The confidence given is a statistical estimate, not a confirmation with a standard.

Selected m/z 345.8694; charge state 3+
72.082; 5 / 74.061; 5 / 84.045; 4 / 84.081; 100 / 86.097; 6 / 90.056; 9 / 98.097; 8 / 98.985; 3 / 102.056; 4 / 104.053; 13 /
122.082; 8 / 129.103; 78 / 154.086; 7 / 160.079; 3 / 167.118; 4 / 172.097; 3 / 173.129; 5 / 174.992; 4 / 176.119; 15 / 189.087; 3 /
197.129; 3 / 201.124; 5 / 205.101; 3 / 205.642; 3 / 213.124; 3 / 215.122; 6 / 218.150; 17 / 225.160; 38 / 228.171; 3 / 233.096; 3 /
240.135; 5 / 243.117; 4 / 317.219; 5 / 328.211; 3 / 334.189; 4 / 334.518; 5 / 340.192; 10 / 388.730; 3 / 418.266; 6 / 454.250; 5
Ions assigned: 90.056: y1; 218.150: y2; 317.219: y3; 418.266: y4; 388.730: y7^2+; 454.250: y8^2+; 201.124: y2-NH3; 243.117: b2-NH3; 340.192: p-NH3^3+; 72.082: immonium V; 74.061: immonium T; 84.045: immonium E-H2O; 84.081: immonium K-NH3; 102.056: immonium E; 104.053: immonium M
ID: KMTEKTVKA
Assignment confidence: 99%
Competing matches: none close
PTMs: none
Molecular formula: C44H82N12O14S
Mass error: +6.7 ppm
Share of listed intensity explained: 46%
Cleavages seen: 6 of 8
Order not fixed by the main ion series: T3-K5

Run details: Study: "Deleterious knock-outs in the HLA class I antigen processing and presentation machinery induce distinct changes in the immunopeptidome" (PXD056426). The sample originates from Homo sapiens. Digestion protocol: none (no protease). Instrument: Q Exactive HF, HCD.